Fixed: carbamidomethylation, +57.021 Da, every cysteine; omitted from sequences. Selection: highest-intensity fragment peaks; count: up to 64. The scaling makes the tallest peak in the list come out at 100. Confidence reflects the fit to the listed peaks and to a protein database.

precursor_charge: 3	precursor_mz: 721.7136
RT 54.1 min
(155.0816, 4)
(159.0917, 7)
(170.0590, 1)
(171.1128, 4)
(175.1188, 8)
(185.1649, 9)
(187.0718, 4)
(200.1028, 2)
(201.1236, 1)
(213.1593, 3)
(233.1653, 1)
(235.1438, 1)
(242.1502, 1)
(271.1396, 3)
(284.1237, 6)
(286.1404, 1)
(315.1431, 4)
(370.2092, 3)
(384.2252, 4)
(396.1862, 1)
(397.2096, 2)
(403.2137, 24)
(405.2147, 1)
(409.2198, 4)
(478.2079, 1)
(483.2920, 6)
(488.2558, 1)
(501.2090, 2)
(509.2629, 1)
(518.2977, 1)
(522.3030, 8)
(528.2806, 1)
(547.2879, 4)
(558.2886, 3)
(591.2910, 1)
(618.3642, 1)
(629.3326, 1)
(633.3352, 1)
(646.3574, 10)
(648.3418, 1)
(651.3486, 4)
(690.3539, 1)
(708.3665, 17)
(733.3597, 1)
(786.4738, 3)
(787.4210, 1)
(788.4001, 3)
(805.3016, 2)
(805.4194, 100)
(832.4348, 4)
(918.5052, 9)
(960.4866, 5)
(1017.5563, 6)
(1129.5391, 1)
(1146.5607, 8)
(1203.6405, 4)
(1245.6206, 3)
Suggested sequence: unknown

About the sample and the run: The peptides come from proteins digested with trypsin. Fragmentation method: HCD.